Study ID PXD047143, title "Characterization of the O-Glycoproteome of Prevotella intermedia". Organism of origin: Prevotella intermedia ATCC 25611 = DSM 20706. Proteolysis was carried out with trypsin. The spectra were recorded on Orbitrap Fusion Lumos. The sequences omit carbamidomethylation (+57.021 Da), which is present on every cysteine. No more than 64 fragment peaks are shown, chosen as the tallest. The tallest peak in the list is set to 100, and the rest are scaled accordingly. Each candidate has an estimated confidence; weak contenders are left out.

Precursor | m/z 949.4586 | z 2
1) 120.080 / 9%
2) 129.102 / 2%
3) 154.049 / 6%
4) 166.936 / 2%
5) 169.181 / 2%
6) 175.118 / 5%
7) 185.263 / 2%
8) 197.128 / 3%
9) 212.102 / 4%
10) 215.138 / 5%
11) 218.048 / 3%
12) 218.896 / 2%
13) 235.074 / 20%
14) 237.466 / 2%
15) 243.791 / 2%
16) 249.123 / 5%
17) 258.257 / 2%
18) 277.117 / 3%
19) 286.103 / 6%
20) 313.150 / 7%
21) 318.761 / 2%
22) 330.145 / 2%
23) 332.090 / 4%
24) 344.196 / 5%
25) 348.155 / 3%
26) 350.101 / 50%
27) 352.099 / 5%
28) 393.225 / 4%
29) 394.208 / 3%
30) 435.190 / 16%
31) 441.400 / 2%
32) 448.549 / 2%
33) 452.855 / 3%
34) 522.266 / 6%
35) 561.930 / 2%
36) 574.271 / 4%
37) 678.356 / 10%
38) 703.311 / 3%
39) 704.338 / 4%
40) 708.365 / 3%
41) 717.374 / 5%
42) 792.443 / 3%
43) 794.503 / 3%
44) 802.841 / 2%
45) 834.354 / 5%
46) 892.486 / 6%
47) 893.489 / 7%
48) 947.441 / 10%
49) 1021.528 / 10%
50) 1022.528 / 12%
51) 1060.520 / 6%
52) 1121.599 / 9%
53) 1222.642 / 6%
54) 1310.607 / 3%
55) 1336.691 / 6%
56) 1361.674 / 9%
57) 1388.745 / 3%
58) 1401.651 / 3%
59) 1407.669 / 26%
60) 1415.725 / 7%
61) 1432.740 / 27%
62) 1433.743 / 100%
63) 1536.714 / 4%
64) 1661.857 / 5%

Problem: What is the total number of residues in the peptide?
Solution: Length: 15 residues.

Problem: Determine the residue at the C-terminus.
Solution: Arginine [R].

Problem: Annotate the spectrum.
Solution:
* 175.118 = y1 +R
* 574.271 = y4 +HFD
* 703.311 = y5 +E
* 834.354 = y6 +M
* 947.441 = y7 +L
* 1060.520 = y8 +I
* 1310.607 = y10 +SY
* 1407.669 = y11 +P
* 704.338 = y11++
* 1536.714 = y12 +E
* 215.138 = b2 +LT
* 197.128 = b2-H2O
* 344.196 = b3-H2O
* 120.080 = immonium F

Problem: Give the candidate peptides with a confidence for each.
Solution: LTFEPSYILMEHFDR, probability 99%

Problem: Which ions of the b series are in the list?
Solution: b2.

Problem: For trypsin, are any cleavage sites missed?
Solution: No, none.